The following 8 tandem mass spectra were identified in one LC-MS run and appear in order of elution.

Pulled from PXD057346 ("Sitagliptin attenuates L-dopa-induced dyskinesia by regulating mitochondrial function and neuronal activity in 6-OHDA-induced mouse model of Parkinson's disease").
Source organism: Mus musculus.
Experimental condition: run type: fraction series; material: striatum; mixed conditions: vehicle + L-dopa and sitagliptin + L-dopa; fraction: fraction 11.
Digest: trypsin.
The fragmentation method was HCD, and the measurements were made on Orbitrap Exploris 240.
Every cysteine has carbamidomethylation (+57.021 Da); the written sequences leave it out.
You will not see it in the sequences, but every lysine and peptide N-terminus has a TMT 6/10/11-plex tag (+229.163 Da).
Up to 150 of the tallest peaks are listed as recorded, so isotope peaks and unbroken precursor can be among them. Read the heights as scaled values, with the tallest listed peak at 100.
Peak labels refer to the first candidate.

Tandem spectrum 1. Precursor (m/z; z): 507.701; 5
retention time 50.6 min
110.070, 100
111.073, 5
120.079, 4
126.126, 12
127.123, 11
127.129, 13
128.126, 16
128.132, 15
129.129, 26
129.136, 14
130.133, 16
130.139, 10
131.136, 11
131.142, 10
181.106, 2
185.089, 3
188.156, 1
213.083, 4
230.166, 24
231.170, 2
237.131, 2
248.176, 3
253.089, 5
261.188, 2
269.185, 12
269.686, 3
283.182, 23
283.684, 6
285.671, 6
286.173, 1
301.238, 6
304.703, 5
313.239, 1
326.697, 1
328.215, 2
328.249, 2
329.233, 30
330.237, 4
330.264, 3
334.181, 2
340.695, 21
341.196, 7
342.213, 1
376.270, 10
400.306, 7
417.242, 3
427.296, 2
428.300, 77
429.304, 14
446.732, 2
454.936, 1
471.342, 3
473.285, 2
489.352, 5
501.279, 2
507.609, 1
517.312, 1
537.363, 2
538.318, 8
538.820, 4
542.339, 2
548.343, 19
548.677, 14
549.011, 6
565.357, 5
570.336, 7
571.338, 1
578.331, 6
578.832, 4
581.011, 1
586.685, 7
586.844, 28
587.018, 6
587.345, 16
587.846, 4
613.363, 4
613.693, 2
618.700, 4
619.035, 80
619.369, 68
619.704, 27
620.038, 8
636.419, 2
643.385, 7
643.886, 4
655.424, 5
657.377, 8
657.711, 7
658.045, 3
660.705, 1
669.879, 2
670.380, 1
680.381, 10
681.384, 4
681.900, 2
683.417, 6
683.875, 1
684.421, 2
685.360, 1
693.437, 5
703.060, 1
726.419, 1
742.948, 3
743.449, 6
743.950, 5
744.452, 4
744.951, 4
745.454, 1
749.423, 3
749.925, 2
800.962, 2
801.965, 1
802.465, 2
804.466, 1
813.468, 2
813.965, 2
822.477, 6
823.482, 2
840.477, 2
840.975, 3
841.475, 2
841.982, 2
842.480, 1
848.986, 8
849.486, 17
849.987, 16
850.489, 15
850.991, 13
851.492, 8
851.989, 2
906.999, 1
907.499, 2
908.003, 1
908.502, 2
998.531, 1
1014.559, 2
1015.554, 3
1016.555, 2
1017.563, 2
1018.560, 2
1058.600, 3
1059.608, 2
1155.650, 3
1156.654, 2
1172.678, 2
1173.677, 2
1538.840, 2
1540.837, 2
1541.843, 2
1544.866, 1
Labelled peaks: 376.270: y1+ +K | 489.352: y2+ +L | 636.419: y3+ +F | 693.437: y4+ +G | 822.477: y5+ +E | 538.318: y7++ +PR | 1172.678: y8+ +P | 586.844: y8++ | 643.385: y9++ +L | 548.343: y10+++ +K | 586.685: y11+++ +D | 619.035: y12+++ +P | 657.377: y13+++ +D | 703.060: y14+++ +H | 329.233: b1+ +V | 428.300: b2+ +V | 565.357: b3+ +H | 283.182: b3++ | 680.381: b4+ +D | 340.695: b4++ | 446.732: b6++ +PD | 417.242: b7+++ +K | 681.900: b8++ +L | 454.936: b8+++ | 471.342: y2-H2O+ | 804.466: y5-H2O+ | 1058.600: y7-NH3+ | 1155.650: y8-NH3+ | 578.331: y8-NH3++ | 1014.559: b14-H2O++ | 301.238: a1+ | 400.306: a2+ | 537.363: a3+ | 185.089: DP-CO internal | 213.083: DP internal | 237.131: VH internal | 253.089: HD internal | 473.285: DK internal | 570.336: PDK internal | 683.417: PDKL internal | 685.360: DPDK internal | 110.070: immonium H | 120.079: immonium F | 230.166: cleaved tag | 126.126: reporter ion | 127.123: reporter ion | 127.129: reporter ion | 128.126: reporter ion | 128.132: reporter ion | 129.129: reporter ion | 129.136: reporter ion | 130.133: reporter ion | 130.139: reporter ion | 131.136: reporter ion | 131.142: reporter ion | 111.073: immonium H isotope | 231.170: cleaved tag isotope | 283.684: b3++ isotope | 330.237: b1+ isotope | 341.196: b4++ isotope | 429.304: b2+ isotope | 538.820: y7++ isotope | 548.677: y10+++ isotope | 549.011: y10+++ 2nd isotope | 571.338: PDK internal isotope | 578.832: y8-NH3++ isotope | 587.018: y11+++ isotope | 587.345: y8++ isotope | 587.846: y8++ 2nd isotope | 619.369: y12+++ isotope | 619.704: y12+++ 2nd isotope | 620.038: y12+++ 3rd isotope | 643.886: y9++ isotope | 657.711: y13+++ isotope | 658.045: y13+++ 2nd isotope | 681.384: b4+ isotope | 684.421: PDKL internal isotope | 823.482: y5+ isotope | 1059.608: y7-NH3+ isotope | 1156.654: y8-NH3+ isotope | 1173.677: y8+ isotope
Possible peptides:
- VVHDPDKLPPREGFLK (prob. 0.99)
Chemical formula: C109[13C]12H195N26[15N]3O29
Neutral mass: 2533.469 Da

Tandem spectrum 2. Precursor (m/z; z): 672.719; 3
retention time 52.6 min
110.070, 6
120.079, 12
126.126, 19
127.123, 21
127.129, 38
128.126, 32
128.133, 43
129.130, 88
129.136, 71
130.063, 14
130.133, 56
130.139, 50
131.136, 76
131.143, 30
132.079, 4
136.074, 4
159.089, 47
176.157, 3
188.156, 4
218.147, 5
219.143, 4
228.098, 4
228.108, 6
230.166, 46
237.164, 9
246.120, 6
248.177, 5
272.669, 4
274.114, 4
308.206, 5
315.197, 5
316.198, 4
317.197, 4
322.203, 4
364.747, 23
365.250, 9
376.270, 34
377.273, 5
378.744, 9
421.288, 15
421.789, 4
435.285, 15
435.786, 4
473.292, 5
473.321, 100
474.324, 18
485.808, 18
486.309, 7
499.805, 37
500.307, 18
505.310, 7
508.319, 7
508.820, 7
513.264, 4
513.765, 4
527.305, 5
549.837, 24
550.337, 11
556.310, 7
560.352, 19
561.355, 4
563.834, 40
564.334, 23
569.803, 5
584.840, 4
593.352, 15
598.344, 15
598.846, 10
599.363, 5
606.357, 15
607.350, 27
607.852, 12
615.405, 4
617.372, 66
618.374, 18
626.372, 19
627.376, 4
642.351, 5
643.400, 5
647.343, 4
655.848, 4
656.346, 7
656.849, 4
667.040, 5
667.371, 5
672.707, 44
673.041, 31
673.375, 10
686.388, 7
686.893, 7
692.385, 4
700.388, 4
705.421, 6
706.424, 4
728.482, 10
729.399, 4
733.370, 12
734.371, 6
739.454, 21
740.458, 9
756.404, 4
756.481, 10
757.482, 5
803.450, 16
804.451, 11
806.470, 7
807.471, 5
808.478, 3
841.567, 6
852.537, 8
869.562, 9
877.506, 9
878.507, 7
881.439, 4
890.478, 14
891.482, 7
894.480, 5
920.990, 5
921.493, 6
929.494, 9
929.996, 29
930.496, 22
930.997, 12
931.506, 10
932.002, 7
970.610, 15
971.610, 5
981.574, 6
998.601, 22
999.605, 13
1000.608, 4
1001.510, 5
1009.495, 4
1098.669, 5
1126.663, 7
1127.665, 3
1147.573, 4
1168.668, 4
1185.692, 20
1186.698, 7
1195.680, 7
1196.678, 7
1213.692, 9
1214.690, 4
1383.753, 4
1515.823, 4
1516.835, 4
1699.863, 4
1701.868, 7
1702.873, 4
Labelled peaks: 376.270: y1+ +K | 473.321: y2+ +P | 237.164: y2++ | 560.352: y3+ +S | 617.372: y4+ +G | 803.450: y5+ +W | 890.478: y6+ +S | 1147.573: y8+ +EQ | 272.669: b3++ +GRT | 643.400: b4+ +V | 322.203: b4++ | 756.481: b5+ +I | 378.744: b5++ | 869.562: b6+ +I | 435.285: b6++ | 998.601: b7+ +E | 499.805: b7++ | 1126.663: b8+ +Q | 563.834: b8++ | 1213.692: b9+ +S | 607.350: b9++ | 700.388: b10++ +W | 599.363: y4-H2O+ | 1001.510: y7-NH3+ | 527.305: b3-NH3+ | 626.372: b4-NH3+ | 739.454: b5-NH3+ | 852.537: b6-NH3+ | 981.574: b7-NH3+ | 1195.680: b9-H2O+ | 598.344: b9-H2O++ | 615.405: a4+ | 728.482: a5+ | 841.567: a6+ | 970.610: a7+ | 1098.669: a8+ | 1185.692: a9+ | 667.040: parent-NH3+++ | 246.120: SW-CO internal | 274.114: SW internal | 159.089: immonium W | 230.166: cleaved tag | 126.126: reporter ion | 127.123: reporter ion | 127.129: reporter ion | 128.126: reporter ion | 128.133: reporter ion | 129.130: reporter ion | 129.136: reporter ion | 130.133: reporter ion | 130.139: reporter ion | 131.136: reporter ion | 131.143: reporter ion | 377.273: y1+ isotope | 435.786: b6++ isotope | 474.324: y2+ isotope | 500.307: b7++ isotope | 561.355: y3+ isotope | 564.334: b8++ isotope | 598.846: b9-H2O++ isotope | 607.852: b9++ isotope | 618.374: y4+ isotope | 627.376: b4-NH3+ isotope | 667.371: parent-NH3+++ isotope | 740.458: b5-NH3+ isotope | 757.482: b5+ isotope | 804.451: y5+ isotope | 891.482: y6+ isotope | 971.610: a7+ isotope | 999.605: b7+ isotope | 1000.608: b7+ 2nd isotope | 1127.665: b8+ isotope | 1186.698: a9+ isotope | 1196.678: b9-H2O+ isotope | 1214.690: b9+ isotope
Possible peptides:
- GRTVIIEQSWGSPK (prob. 0.99)
Chemical formula: C85[13C]8H152N22[15N]2O25
Neutral mass: 2015.135 Da

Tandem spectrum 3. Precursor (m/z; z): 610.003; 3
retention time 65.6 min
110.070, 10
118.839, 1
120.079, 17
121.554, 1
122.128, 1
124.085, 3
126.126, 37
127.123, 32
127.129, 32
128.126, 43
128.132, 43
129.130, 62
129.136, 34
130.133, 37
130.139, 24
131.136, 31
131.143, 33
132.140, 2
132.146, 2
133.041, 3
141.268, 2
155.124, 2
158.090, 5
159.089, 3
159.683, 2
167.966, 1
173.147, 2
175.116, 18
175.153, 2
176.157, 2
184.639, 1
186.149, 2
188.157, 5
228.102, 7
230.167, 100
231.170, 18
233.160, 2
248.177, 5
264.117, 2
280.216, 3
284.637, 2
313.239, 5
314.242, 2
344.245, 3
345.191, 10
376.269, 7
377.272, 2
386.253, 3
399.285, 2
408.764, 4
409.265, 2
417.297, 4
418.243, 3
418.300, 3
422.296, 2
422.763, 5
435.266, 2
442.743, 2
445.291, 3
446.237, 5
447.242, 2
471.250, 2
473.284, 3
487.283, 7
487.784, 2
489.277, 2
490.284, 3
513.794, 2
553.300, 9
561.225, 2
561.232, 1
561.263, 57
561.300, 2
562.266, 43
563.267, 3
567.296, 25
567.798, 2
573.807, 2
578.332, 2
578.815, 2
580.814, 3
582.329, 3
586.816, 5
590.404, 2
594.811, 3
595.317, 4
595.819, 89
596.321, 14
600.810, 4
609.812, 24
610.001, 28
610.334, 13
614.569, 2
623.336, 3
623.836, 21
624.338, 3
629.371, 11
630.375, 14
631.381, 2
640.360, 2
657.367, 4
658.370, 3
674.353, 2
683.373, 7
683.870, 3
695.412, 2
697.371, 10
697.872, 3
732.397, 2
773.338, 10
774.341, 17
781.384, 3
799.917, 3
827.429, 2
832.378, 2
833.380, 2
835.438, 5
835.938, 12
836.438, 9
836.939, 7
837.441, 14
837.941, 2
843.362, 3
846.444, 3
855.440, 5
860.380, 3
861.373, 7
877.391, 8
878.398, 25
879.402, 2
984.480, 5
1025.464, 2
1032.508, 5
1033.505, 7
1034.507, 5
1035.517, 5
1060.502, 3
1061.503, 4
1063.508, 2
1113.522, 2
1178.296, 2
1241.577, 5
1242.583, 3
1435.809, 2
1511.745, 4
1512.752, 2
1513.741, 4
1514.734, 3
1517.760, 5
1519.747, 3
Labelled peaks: 175.116: y1+ +R | 435.266: y3+ +FL | 582.329: y4+ +F | 695.412: y5+ +L | 855.440: y6+ +C | 984.480: y7+ +E | 1113.522: y8+ +E | 1241.577: y9+ +Q | 422.763: b3++ +KQE | 487.283: b4++ +E | 567.296: b5++ +C | 623.836: b6++ +L | 697.371: b7++ +F | 158.090: y1-NH3+ | 418.243: y3-NH3+ | 610.001: parent+++ | 120.079: immonium F | 133.041: immonium C(cam) | 230.167: cleaved tag | 126.126: reporter ion | 127.123: reporter ion | 127.129: reporter ion | 128.126: reporter ion | 128.132: reporter ion | 129.130: reporter ion | 129.136: reporter ion | 130.133: reporter ion | 130.139: reporter ion | 131.136: reporter ion | 131.143: reporter ion | 132.140: reporter ion isotope | 132.146: reporter ion isotope | 231.170: cleaved tag isotope | 487.784: b4++ isotope | 567.798: b5++ isotope | 610.334: parent+++ isotope | 624.338: b6++ isotope | 697.872: b7++ isotope | 1242.583: y9+ isotope
Possible peptides:
- KQEECLFFLR (prob. 0.99)
Chemical formula: C78[13C]8H136N18[15N]2O21S
Neutral mass: 1826.987 Da

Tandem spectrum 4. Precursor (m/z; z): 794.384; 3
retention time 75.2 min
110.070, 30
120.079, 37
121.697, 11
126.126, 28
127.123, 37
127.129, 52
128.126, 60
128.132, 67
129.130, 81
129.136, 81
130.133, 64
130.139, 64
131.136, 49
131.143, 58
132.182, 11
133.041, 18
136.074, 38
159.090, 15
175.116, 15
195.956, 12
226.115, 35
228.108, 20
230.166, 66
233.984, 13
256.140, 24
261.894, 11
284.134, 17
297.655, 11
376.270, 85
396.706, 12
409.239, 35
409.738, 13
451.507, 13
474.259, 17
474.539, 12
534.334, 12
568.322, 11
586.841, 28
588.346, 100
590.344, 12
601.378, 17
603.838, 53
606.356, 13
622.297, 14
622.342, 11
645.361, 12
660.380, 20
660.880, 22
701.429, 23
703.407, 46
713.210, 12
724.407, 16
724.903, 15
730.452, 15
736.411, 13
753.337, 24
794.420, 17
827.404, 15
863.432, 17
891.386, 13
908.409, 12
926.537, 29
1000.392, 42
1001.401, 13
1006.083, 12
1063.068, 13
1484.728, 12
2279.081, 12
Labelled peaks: 376.270: y1+ +K | 588.346: y3+ +PD | 701.429: y4+ +L | 926.537: y6+ +PQ | 622.297: b4+ | 753.337: b5+ +M | 1000.392: b7+ +SC | 133.041: immonium C(cam) | 159.090: immonium W | 230.166: cleaved tag | 126.126: reporter ion | 127.123: reporter ion | 127.129: reporter ion | 128.126: reporter ion | 128.132: reporter ion | 129.130: reporter ion | 129.136: reporter ion | 130.133: reporter ion | 130.139: reporter ion | 131.136: reporter ion | 131.143: reporter ion | 1001.401: b7+ isotope
Possible peptides:
- GSM[Oxidation]TMSCPWATPQLPDK (prob. 0.85)
Chemical formula: C97[13C]8H167N23[15N]2O31S3
Neutral mass: 2380.130 Da

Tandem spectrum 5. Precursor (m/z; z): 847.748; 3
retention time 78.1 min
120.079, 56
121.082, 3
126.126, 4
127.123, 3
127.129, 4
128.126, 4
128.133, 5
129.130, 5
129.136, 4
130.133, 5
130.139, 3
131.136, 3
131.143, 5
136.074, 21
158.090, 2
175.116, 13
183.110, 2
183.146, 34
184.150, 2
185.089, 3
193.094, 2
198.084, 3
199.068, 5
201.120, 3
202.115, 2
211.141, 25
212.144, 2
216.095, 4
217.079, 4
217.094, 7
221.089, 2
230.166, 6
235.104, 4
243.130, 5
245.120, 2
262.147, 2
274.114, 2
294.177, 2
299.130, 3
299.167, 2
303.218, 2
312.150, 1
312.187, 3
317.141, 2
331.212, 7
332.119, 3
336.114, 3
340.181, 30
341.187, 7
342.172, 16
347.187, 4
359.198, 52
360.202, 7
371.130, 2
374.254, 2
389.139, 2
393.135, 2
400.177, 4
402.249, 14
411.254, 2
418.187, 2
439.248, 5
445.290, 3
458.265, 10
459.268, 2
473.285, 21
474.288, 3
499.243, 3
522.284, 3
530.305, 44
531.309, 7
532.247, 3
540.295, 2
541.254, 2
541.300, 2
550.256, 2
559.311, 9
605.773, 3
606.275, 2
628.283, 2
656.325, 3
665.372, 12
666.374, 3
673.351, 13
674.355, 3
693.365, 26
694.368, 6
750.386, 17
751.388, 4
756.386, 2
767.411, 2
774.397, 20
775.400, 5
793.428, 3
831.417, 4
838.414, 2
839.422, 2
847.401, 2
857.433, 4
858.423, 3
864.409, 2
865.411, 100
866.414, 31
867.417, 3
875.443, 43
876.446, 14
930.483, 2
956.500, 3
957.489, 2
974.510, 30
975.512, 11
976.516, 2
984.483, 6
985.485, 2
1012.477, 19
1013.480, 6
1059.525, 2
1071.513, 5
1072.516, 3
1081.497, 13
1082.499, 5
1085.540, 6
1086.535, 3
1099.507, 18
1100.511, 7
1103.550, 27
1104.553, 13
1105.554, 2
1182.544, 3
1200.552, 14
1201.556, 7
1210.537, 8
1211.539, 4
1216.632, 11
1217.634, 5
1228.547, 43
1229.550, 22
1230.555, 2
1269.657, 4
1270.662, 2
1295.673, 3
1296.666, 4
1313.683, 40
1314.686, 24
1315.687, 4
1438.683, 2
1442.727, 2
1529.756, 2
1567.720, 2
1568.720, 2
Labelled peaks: 175.116: y1+ +R | 262.147: y2+ +S | 359.198: y3+ +P | 458.265: y4+ +V | 559.311: y5+ +T | 673.351: y6+ +N | 774.397: y7+ +T | 875.443: y8+ +T | 974.510: y9+ +V | 1103.550: y10+ +E | 1216.632: y11+ +L | 1313.683: y12+ +P | 1442.727: y13+ +E | 1529.756: y14+ +S | 331.212: b1+ +T | 402.249: b2+ +A | 473.285: b3+ +A | 530.305: b4+ +G | 693.365: b5+ +Y | 750.386: b6+ +G | 865.411: b7+ +D | 1012.477: b8+ +F | 1099.507: b9+ +S | 1228.547: b10+ +E | 1438.683: b12+ +PL | 1567.720: b13+ +E | 158.090: y1-NH3+ | 245.120: y2-NH3+ | 341.187: y3-H2O+ | 342.172: y3-NH3+ | 541.300: y5-H2O+ | 656.325: y6-NH3+ | 756.386: y7-H2O+ | 857.433: y8-H2O+ | 858.423: y8-NH3+ | 956.500: y9-H2O+ | 957.489: y9-NH3+ | 1085.540: y10-H2O+ | 1295.673: y12-H2O+ | 1296.666: y12-NH3+ | 1081.497: b9-H2O+ | 1210.537: b10-H2O+ | 303.218: a1+ | 374.254: a2+ | 445.290: a3+ | 665.372: a5+ | 984.483: a8+ | 1071.513: a9+ | 1200.552: a10+ | 183.110: VT-H2O internal | 183.146: PL-CO internal | 185.089: PS internal | 193.094: GY-CO internal | 198.084: TN-H2O internal | 199.068: SE-H2O internal | 201.120: VT internal | 211.141: PL internal | 216.095: TN internal | 217.079: SE internal | 217.094: FS-H2O internal | 221.089: GY internal | 235.104: FS internal | 243.130: LE internal | 299.130: TTN-H2O internal | 317.141: TTN internal | 336.114: YGD internal | 340.181: EPL internal | 393.135: GYGD internal | 418.187: TTNT internal | 439.248: PLEV internal | 540.295: PLEVT internal | 120.079: immonium F | 136.074: immonium Y | 230.166: cleaved tag | 126.126: reporter ion | 127.123: reporter ion | 127.129: reporter ion | 128.126: reporter ion | 128.133: reporter ion | 129.130: reporter ion | 129.136: reporter ion | 130.133: reporter ion | 130.139: reporter ion | 131.136: reporter ion | 131.143: reporter ion | 121.082: immonium F isotope | 184.150: PL-CO internal isotope | 212.144: PL internal isotope | 360.202: y3+ isotope | 459.268: y4+ isotope | 474.288: b3+ isotope | 531.309: b4+ isotope | 666.374: a5+ isotope | 674.355: y6+ isotope | 694.368: b5+ isotope | 751.388: b6+ isotope | 775.400: y7+ isotope | 866.414: b7+ isotope | 867.417: b7+ 2nd isotope | 876.446: y8+ isotope | 975.512: y9+ isotope | 976.516: y9+ 2nd isotope | 985.485: a8+ isotope | 1013.480: b8+ isotope | 1072.516: a9+ isotope | 1082.499: b9-H2O+ isotope | 1086.535: y10-H2O+ isotope | 1100.511: b9+ isotope | 1104.553: y10+ isotope | 1105.554: y10+ 2nd isotope | 1201.556: a10+ isotope | 1211.539: b10-H2O+ isotope | 1217.634: y11+ isotope | 1229.550: b10+ isotope | 1230.555: b10+ 2nd isotope | 1314.686: y12+ isotope | 1315.687: y12+ 2nd isotope | 1568.720: b13+ isotope
Possible peptides:
- TAAGYGDFSEPLEVTTNTVPSR (prob. 0.99)
Chemical formula: C108[13C]4H174N27[15N]O39
Neutral mass: 2540.222 Da

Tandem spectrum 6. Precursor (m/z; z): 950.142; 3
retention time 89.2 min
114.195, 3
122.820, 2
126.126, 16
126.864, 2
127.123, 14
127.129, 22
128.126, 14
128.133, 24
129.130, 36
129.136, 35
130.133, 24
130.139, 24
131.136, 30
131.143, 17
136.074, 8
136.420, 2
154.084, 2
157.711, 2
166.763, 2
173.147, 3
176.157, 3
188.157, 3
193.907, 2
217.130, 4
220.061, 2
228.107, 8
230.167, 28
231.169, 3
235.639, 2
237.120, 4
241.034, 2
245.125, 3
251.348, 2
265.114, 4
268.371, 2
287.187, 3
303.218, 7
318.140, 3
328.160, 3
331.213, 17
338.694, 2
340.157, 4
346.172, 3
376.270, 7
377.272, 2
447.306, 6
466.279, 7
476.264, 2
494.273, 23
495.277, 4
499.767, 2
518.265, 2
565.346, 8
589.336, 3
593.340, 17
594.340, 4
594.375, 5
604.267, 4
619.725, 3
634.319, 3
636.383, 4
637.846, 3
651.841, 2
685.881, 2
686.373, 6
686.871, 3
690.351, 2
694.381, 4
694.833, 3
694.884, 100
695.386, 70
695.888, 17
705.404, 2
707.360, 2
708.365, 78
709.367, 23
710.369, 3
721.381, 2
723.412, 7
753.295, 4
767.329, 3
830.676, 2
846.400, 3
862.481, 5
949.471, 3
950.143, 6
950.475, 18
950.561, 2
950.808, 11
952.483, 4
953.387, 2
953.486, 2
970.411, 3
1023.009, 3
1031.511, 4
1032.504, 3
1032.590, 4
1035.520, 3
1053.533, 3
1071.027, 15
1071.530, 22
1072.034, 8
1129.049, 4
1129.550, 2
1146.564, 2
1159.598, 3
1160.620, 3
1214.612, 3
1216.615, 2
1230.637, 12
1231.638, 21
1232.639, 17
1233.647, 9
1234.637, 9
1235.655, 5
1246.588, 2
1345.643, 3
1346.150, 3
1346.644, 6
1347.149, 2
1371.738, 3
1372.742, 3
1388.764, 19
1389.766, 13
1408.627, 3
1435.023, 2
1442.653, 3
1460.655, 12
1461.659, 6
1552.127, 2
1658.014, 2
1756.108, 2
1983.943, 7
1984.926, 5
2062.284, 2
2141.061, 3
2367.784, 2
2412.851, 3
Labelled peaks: 376.270: y1+ +K | 447.306: y2+ +A | 594.375: y3+ +F | 723.412: y4+ +E | 589.336: y8++ | 1388.764: y10+ +PN | 694.884: y10++ | 2141.061: y16+ | 1071.027: y16++ | 331.213: b1+ +T | 494.273: b2+ +Y | 593.340: b3+ +V | 708.365: b4+ +D | 952.483: b6+ +PF | 1053.533: b7+ +T | 1460.655: b10+ +YED | 705.404: y4-H2O+ | 862.481: y5-NH3+ | 1032.590: y7-NH3+ | 637.846: y9-NH3++ | 1371.738: y10-NH3+ | 685.881: y10-H2O++ | 686.373: y10-NH3++ | 476.264: b2-H2O+ | 690.351: b4-H2O+ | 1035.520: b7-H2O+ | 1442.653: b10-H2O+ | 303.218: a1+ | 466.279: a2+ | 565.346: a3+ | 950.143: parent+++ | 217.130: PF-CO internal | 237.120: TY-CO internal | 245.125: PF internal | 265.114: TY internal | 328.160: PFT-H2O internal | 340.157: PNQ internal | 346.172: PFT internal | 753.295: PFTYED internal | 136.074: immonium Y | 230.167: cleaved tag | 126.126: reporter ion | 127.123: reporter ion | 127.129: reporter ion | 128.126: reporter ion | 128.133: reporter ion | 129.130: reporter ion | 129.136: reporter ion | 130.133: reporter ion | 130.139: reporter ion | 131.136: reporter ion | 131.143: reporter ion | 231.169: cleaved tag isotope | 377.272: y1+ isotope | 495.277: b2+ isotope | 594.340: b3+ isotope | 686.871: y10-NH3++ isotope | 695.386: y10++ isotope | 695.888: y10++ 2nd isotope | 709.367: b4+ isotope | 710.369: b4+ 2nd isotope | 950.475: parent+++ isotope | 950.808: parent+++ 2nd isotope | 953.486: b6+ isotope | 1071.530: y16++ isotope | 1072.034: y16++ 2nd isotope | 1372.742: y10-NH3+ isotope | 1389.766: y10+ isotope | 1461.659: b10+ isotope
Possible peptides:
- TYVDPFTYEDPNQAVREFAK (prob. 0.99)
Chemical formula: C125[13C]8H196N28[15N]2O39
Neutral mass: 2847.404 Da

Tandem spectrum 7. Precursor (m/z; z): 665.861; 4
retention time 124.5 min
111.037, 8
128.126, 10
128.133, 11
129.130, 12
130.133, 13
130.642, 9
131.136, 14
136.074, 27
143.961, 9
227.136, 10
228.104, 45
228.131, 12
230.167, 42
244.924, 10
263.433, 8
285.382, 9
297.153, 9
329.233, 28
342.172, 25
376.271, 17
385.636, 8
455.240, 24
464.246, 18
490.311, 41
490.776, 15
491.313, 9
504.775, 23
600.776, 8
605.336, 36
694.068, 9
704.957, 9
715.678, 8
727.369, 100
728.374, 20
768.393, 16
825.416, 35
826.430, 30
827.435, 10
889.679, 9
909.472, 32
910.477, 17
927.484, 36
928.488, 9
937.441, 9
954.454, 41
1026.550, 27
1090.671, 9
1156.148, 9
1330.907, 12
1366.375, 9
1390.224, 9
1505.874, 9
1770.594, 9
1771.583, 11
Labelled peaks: 376.271: y1+ +K | 490.311: y2+ +N | 605.336: y3+ +D | 768.393: y4+ +Y | 825.416: y5+ +G | 954.454: y6+ +E | 329.233: b1+ +V | 727.369: b5+ | 826.430: b6+ +V | 927.484: b7+ +T | 1026.550: b8+ +V | 909.472: b7-H2O+ | 228.131: LN internal | 342.172: LNN internal | 136.074: immonium Y | 230.167: cleaved tag | 128.126: reporter ion | 128.133: reporter ion | 129.130: reporter ion | 130.133: reporter ion | 131.136: reporter ion | 491.313: y2+ isotope | 728.374: b5+ isotope | 827.435: b6+ isotope | 910.477: b7-H2O+ isotope | 928.488: b7+ isotope
Possible peptides:
- VPEGDVTVILNNLLEGYDNK (prob. 0.90)
Chemical formula: C113[13C]8H196N26[15N]2O38
Neutral mass: 2659.415 Da

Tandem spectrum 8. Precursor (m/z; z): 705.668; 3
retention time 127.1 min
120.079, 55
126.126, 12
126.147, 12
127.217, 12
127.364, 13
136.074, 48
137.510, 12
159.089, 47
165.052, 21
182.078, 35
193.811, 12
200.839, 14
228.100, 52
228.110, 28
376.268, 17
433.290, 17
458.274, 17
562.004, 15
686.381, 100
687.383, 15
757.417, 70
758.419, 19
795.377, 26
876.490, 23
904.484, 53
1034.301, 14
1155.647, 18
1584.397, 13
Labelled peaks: 182.078: y1+ +Y | 458.274: b2+ +EV | 686.381: b4+ +ID | 757.417: b5+ +A | 904.484: b6+ +F | 876.490: a6+ | 120.079: immonium F | 136.074: immonium Y | 159.089: immonium W | 126.126: reporter ion | 687.383: b4+ isotope | 758.419: b5+ isotope
Possible peptides:
- EVIDAFISENGWVEDY (prob. 0.90)
Chemical formula: C94[13C]4H140N19[15N]O32
Neutral mass: 2113.982 Da